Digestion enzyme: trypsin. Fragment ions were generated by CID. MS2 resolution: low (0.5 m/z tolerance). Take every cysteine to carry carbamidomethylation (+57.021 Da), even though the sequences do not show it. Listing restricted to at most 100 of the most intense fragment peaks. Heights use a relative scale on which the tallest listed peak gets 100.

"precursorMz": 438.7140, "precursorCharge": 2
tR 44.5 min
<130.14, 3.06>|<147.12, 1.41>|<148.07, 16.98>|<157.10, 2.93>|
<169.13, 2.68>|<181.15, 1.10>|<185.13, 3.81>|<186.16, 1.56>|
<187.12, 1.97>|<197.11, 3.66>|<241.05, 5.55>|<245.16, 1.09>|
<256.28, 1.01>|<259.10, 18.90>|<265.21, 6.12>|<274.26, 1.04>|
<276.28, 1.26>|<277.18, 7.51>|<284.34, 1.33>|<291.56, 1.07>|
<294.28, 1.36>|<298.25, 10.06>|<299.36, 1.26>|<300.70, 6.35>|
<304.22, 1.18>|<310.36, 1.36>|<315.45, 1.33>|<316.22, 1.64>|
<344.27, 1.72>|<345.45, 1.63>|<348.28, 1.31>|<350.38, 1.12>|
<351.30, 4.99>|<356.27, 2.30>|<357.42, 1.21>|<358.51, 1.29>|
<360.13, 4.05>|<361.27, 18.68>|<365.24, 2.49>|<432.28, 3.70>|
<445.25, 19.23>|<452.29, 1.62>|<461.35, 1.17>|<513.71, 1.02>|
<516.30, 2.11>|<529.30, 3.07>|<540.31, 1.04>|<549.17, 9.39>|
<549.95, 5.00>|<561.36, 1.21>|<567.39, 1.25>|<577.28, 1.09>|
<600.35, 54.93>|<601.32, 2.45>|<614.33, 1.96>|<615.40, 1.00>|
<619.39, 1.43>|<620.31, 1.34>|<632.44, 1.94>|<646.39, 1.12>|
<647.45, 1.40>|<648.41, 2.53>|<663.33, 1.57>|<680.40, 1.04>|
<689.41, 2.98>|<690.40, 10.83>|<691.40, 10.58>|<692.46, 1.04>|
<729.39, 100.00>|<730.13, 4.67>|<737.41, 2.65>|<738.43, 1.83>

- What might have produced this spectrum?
  * RGFAPAEE (99%)

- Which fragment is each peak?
  y1-H2O 130.14
y1 148.07
b2-NH3 197.11
y2-H2O 259.10
y2 277.18
b3 361.27
b4 432.28
y4 445.25
y5 516.30
b5 529.30
b6 600.35
b6 iso1 601.32
b7 729.39

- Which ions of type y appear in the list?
  y1, y2, y4 and y5.